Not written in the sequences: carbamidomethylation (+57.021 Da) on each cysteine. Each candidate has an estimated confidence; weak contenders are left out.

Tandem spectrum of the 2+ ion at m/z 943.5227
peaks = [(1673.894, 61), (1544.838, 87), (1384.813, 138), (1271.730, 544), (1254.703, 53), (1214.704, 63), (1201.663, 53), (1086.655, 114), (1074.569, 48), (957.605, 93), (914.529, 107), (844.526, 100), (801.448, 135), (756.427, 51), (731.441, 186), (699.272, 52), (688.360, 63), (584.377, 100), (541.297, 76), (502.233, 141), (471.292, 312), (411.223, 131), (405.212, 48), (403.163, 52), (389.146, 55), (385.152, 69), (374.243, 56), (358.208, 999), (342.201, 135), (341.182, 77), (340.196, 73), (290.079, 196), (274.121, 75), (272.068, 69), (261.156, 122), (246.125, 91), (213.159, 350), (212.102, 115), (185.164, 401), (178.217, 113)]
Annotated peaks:
261.156 y(2)+
358.208 y(3)+
471.292 y(4)+
584.377 y(5)+
731.441 y(6)+
844.526 y(7)+
957.605 y(8)+
1086.655 y(9)+
1214.704 y(10)+
1271.730 y(11)+
1384.813 y(12)+
1544.838 y(13)+
1673.894 y(14)+
213.159 b(2)+
342.201 b(3)+
502.233 b(4)+
340.196 y(3)-H2O+
341.182 y(3)-NH3+
1254.703 y(11)-NH3+
185.164 a(2)+
212.102 PN internal
246.125 CI-CO internal
272.068 EC-H2O internal
274.121 CI internal
290.079 EC internal
374.243 LIF internal
385.152 ECI-H2O internal
389.146 VEC internal
403.163 ECI internal
Best candidate: LVECIGQELIFLLPNK - secure
Modifications: only the fixed ones
Molecular formula: C87H144N20O24S
Calculated monoisotopic mass: 1885.0383 Da
Precursor error: -4.0 ppm
Intensity explained: 85%
Backbone bonds with an ion: 13 of 15
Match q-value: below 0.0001
From protein: Retinal-specific phospholipid-transporting ATPase ABCA4 (ABCA4, P78363)
Residues: 1221-1236
Neutral mass: 1885.031 Da
Order taken from the database: L1-V2, N15-K16

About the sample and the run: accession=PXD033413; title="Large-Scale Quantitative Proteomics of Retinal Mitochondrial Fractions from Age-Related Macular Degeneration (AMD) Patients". The sample was taken from Homo sapiens. Conditions of this sample: material: retinal pigment epithelium, organelle-enriched fraction; clinical group: early AMD (Minnesota Grading System stage 2). Digested with trypsin. MS/MS acquired on Orbitrap Fusion Lumos.